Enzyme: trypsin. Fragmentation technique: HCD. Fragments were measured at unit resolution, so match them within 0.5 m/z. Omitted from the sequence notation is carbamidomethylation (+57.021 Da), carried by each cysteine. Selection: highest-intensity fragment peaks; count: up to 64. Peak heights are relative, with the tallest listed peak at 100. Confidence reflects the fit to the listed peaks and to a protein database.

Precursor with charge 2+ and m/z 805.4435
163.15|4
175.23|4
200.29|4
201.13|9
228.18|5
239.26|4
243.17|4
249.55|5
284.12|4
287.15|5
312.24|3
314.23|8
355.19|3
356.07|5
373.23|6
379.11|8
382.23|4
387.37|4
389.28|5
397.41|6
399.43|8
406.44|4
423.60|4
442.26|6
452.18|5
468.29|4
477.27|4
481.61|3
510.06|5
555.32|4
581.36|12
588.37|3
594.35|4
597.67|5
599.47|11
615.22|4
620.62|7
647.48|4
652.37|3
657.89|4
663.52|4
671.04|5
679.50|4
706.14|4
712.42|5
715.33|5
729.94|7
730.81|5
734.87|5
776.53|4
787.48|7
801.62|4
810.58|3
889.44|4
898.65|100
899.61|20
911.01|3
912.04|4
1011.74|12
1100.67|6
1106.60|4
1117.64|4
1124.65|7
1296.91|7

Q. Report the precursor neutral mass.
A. M = (m/z − 1.00728) × 2 = 1608.872 Da.

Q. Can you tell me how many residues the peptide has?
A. 15 residues long.

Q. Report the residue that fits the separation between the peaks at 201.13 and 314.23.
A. The residue mass of leucine or isoleucine (L/I) is 113.08, which matches the gap of 113.10.

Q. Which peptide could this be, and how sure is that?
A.
  EALTALLPAPEDTLR (prob. 99%)

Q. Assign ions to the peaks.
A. 898.65 y8, 899.61 y8+i, 1011.74 y9, 581.36 b6-H2O, 599.47 b6, 201.13 b2, 314.23 b3, 1124.65 y10, 1296.91 y12, 397.41 b4-H2O, 389.28 y3, 387.37 a4, 468.29 b5-H2O, 175.23 y1

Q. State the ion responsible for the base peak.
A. Assignment for m/z 898.65: y8, i.e. the last 8 residues (PAPEDTLR), charge 1+.

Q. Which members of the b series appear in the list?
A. b2, b3 and b6.

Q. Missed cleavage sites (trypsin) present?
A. Zero.